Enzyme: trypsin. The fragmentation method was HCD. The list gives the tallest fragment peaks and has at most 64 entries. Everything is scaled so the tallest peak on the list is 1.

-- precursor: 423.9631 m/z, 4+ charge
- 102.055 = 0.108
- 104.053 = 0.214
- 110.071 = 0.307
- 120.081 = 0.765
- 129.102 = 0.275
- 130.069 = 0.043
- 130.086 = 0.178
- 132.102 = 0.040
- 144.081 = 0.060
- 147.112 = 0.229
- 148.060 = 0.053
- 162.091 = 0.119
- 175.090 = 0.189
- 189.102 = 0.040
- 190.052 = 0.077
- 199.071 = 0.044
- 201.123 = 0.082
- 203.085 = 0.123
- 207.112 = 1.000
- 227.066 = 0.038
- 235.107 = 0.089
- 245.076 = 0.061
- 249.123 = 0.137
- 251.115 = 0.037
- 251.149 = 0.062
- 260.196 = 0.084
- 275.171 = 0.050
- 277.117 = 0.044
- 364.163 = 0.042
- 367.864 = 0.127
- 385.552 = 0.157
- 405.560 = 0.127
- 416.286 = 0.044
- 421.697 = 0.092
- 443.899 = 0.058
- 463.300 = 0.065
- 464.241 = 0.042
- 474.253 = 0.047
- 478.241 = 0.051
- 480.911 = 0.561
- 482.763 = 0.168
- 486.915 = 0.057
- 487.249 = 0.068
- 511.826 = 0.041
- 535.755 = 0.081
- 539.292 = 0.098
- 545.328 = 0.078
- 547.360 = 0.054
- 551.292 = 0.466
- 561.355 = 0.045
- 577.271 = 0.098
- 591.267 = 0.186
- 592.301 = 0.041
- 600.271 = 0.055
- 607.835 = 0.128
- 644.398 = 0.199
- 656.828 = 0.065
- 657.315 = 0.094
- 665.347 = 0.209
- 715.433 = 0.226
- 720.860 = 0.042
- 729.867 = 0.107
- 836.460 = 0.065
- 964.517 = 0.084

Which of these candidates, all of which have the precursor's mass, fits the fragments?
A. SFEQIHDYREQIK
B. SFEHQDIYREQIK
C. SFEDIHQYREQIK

Candidate C, SFEDIHQYREQIK. Tally of matched b and y ions: 8 for A, 8 for B and 14 for C.

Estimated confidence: 99%
Annotated peaks:
mz,ion
102.055,immonium E
110.071,immonium H
120.081,immonium F
129.102,y1-H2O
130.086,y1-NH3
147.112,y1
207.112,a2
227.066,internal ED-H2O
235.107,b2
245.076,internal ED
249.123,internal FE-CO
251.149,internal IH
260.196,y2
277.117,internal FE
367.864,y8³⁺
405.560,y9³⁺
443.899,y10³⁺
474.253,y7-NH3²⁺
482.763,y7²⁺
486.915,y11³⁺
487.249,y11³⁺ isotope
551.292,y8²⁺
577.271,internal QYRE
607.835,y9²⁺
656.828,y10-NH3²⁺
665.347,y10²⁺
720.860,y11-H2O²⁺
729.867,y11²⁺
836.460,y6
964.517,y7